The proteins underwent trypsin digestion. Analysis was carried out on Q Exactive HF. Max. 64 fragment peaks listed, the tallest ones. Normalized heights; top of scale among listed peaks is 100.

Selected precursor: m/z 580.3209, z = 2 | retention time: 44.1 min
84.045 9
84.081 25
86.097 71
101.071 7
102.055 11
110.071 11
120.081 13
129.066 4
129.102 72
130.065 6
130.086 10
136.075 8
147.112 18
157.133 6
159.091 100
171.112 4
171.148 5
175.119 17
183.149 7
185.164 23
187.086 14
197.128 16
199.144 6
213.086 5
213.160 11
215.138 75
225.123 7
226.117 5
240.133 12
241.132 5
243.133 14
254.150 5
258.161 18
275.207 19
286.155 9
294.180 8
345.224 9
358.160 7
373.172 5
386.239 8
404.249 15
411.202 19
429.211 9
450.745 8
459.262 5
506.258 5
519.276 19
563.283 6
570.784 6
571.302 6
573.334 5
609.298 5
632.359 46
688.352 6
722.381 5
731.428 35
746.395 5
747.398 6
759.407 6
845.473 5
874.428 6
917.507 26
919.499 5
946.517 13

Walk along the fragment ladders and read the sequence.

Precursor m/z 580.3209, charge 2+, neutral mass 1158.627 Da.

Series: y; read from: C-terminus; start: water plus a proton (19.018):
y1 147.112: +128.094 = K
y2 275.207: +128.095 = K
y3 404.249: +129.042 = E
y4 519.276: +115.027 = D
y5 632.359: +113.083 = L/I
y6 731.428: +99.069 = V
y7 917.507: +186.079 = W
From the final y ion to the full peptide (MH+): 242.13 = a gap that may be E + L/I, or K + N (this step gives no order)

Series: b; read from: N-terminus; start: a proton (1.007):
b2 243.133: +242.126 = a gap that may be E + L/I, or K + N (this step gives no order)
b3 429.211: +186.078 = W

Partial sequence: [242.126 Da]WVLDEKK. Any L could be I.

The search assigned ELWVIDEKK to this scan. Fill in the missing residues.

242.126: EL, 242.127 by calculation
Calculated mass 1158.628 Da; observed 1158.627 Da.

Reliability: near certain
Assigned peaks:
84.045 → imm E-H2O
84.081 → imm K-NH3
86.097 → imm L/I
102.055 → a1
129.102 → y1-H2O
130.086 → y1-NH3
147.112 → y1
159.091 → imm W
185.164 → internal VI-CO
213.160 → internal VI
215.138 → a2
225.123 → b2-H2O
243.133 → b2
258.161 → internal WV-CO
275.207 → y2
286.155 → internal WV
358.160 → internal IDE
373.172 → internal DEK
386.239 → y3-H2O
404.249 → y3
411.202 → b3-H2O
429.211 → b3
450.745 → y7-NH3++
459.262 → y7++
519.276 → y4
632.359 → y5
731.428 → y6
917.507 → y7